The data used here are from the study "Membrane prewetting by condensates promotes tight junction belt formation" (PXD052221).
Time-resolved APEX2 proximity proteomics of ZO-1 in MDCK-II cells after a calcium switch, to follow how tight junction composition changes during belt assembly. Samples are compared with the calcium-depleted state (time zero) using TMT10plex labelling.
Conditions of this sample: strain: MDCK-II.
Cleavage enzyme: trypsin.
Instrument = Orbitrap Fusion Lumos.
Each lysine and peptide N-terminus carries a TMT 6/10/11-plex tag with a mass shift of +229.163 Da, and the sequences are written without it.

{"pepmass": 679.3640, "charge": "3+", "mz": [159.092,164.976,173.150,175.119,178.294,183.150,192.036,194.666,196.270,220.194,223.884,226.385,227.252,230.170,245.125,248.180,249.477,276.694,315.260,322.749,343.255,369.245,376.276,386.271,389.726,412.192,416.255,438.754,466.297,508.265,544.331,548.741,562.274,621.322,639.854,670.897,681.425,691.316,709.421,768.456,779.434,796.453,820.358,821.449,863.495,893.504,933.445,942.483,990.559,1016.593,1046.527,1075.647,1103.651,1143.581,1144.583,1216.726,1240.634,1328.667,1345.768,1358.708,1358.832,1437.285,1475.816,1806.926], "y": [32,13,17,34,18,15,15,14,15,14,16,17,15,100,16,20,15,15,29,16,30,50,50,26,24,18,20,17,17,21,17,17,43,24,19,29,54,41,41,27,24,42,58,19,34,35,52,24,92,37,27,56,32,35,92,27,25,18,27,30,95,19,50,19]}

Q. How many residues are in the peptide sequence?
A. It has 15 residues.

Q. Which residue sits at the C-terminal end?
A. Arginine [R].

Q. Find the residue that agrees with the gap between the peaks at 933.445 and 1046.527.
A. Here the gap is 113.082, a match for leucine or isoleucine (L/I) with its residue mass of 113.084.

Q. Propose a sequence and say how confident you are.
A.
- RPPESPPIIEEWNSR, 99%

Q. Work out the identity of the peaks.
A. 230.170 = intact tag; 990.559 = b7; 820.358 = y6; 1075.647 = a8; 681.425 = a4; 933.445 = y7; 562.274 = y4; 796.453 = b5; 709.421 = b4; 691.316 = y5; 893.504 = b6; 1143.581 = y9; 175.119 = y1; 1103.651 = b8; 159.092 = imm. W; 768.456 = a5; 1216.726 = b9; 1046.527 = y8; 1345.768 = b10; 386.271 = b1; 1240.634 = y10; 389.726 = b5-H2O++; 621.322 = internal PESPPI; 466.297 = b2-NH3; 245.125 = y2-NH3

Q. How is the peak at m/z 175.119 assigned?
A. For m/z 175.119, the assignment is y1: the last residue (R), charge 1+.